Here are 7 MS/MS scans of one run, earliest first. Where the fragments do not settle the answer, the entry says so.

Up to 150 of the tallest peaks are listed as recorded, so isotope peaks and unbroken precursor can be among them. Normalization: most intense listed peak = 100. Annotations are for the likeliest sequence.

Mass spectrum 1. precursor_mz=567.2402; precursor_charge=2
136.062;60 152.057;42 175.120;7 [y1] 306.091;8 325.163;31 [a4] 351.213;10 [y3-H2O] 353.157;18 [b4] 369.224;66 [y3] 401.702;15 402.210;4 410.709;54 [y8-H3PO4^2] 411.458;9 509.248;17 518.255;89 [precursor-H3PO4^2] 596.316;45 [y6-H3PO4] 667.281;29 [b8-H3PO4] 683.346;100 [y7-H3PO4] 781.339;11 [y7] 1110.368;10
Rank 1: SGAHSSAS(ph)PPR
Confidence: likely
Alternative assignments: SGAHSS(ph)ASPPR, long shot
The peaks do not settle the modification site.

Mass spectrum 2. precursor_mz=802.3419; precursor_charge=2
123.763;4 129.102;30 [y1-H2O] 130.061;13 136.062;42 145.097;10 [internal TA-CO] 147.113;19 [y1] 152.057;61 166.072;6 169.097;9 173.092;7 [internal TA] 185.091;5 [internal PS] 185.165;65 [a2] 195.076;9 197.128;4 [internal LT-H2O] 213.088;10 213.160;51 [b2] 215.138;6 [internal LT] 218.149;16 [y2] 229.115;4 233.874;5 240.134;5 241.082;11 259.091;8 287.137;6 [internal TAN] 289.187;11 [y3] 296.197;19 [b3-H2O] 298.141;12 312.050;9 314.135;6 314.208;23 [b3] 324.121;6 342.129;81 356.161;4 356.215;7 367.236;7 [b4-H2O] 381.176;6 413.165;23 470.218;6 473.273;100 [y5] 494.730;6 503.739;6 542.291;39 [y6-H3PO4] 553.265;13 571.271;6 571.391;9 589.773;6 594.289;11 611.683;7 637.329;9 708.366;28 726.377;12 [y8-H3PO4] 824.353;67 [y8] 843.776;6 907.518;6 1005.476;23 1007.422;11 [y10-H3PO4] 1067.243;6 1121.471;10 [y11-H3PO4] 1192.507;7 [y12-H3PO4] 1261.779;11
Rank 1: VLTANS(ph)NPSS(ph)PSAAK
Confidence: very likely

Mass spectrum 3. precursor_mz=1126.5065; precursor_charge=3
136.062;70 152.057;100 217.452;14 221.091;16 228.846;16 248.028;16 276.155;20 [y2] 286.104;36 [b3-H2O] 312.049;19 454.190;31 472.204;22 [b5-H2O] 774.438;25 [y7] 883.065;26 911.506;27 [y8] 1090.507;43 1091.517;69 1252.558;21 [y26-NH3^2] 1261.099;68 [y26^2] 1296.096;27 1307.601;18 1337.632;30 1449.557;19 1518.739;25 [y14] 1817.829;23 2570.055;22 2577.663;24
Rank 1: ESSVSVTS(ph)PSGVSSSTSGGVSSTSNMHGSLLQEK
Confidence: long shot
Alternative assignments: ESS(ph)VSVTSPSGVSSSTSGGVSSTSNMHGSLLQEK, long shot; ESSVS(ph)VTSPSGVSSSTSGGVSSTSNMHGSLLQEK, long shot; ES(ph)SVSVTSPSGVSSSTSGGVSSTSNMHGSLLQEK, long shot
The peaks do not settle the modification site.

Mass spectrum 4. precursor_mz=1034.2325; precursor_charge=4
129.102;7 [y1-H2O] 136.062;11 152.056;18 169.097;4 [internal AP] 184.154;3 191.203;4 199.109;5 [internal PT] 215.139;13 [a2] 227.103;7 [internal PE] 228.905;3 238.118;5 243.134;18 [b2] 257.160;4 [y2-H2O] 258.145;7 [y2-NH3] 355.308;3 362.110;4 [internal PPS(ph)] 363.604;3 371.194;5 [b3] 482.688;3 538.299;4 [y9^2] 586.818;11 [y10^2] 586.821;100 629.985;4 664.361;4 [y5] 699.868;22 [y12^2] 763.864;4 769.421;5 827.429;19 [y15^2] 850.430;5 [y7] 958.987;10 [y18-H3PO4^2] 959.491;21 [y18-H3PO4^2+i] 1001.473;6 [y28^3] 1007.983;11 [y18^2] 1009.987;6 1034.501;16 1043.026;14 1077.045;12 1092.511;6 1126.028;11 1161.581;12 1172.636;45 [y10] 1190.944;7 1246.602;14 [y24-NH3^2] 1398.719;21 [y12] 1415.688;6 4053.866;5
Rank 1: LEQPEEDKYS(ph)KPTAPAPSAPPS(ph)PSAPEPPKADLFEQK
Confidence: long shot
Alternative assignments: LEQPEEDKYSKPT(ph)APAPSAPPS(ph)PSAPEPPKADLFEQK, long shot; LEQPEEDKYSKPTAPAPS(ph)APPS(ph)PSAPEPPKADLFEQK, long shot; LEQPEEDKY(ph)SKPTAPAPSAPPS(ph)PSAPEPPKADLFEQK, long shot
The peaks do not settle the modification site.

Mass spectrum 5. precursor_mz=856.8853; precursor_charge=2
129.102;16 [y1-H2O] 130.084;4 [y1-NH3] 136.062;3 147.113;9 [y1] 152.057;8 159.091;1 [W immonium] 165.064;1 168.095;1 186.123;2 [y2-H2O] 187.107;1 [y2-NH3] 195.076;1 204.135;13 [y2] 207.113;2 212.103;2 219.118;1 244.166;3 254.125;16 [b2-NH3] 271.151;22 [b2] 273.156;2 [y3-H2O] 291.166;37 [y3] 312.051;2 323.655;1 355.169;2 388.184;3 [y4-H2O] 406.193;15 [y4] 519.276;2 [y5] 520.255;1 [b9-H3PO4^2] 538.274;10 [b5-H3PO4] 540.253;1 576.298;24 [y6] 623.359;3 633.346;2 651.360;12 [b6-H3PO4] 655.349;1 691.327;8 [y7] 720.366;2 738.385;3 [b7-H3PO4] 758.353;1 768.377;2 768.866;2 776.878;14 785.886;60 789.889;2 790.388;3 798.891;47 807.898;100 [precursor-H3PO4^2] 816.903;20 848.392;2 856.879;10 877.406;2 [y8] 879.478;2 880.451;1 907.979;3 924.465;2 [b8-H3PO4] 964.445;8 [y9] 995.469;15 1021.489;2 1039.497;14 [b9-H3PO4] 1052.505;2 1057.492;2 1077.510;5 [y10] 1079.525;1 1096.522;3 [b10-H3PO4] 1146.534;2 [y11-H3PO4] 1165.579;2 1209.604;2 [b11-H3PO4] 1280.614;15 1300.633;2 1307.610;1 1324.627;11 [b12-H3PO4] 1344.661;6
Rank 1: NRPTS(ph)ISWDGLDSGK
Confidence: likely
Alternative assignments: NRPT(ph)SISWDGLDSGK, long shot
The peaks do not settle the modification site.

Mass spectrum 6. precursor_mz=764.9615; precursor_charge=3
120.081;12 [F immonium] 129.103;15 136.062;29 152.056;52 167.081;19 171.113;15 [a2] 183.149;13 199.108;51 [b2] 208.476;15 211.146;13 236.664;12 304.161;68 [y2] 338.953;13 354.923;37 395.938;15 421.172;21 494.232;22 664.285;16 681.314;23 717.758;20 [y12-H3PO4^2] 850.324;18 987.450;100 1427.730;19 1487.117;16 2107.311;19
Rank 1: TPLSFTNPLHS(ph)DDS(ph)DSDER
Confidence: long shot
Alternative assignments: TPLSFTNPLHS(ph)DDSDS(ph)DER, long shot; TPLSFTNPLHSDDS(ph)DS(ph)DER, long shot
The peaks do not settle the modification site.

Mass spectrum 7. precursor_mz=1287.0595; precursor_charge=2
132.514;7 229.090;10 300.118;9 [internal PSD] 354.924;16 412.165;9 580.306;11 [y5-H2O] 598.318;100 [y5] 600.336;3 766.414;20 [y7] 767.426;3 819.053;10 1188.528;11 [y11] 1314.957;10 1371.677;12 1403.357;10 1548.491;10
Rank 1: YETPSDAIEVIS(ph)PASS(ph)PAPPQEK
Confidence: long shot
Alternative assignments: YET(ph)PSDAIEVISPASS(ph)PAPPQEK, long shot; YETPS(ph)DAIEVISPASS(ph)PAPPQEK, long shot; YETPSDAIEVIS(ph)PAS(ph)SPAPPQEK, long shot
The peaks do not settle the modification site.

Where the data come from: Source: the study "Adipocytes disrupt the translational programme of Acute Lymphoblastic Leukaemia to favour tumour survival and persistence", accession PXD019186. The sample originates from Homo sapiens. The study asks how bone marrow adipocytes change the signalling of acute lymphoblastic leukaemia cells. Nalm-6 cells were co-cultured with 3T3-L1 adipocytes or pre-adipocytes for 24 or 72 h, then profiled by label-free phosphoproteomics. There were two biological replicates per condition, each injected twice. The sample: strain: Nalm-6; material: leukaemia cells isolated from co-culture; health: acute lymphoblastic leukaemia; medium: RPMI 1640 with 10% FBS; extract: phosphopeptides (TiO2 enrichment). The peptides come from proteins digested with trypsin. The instrument used was Q Exactive.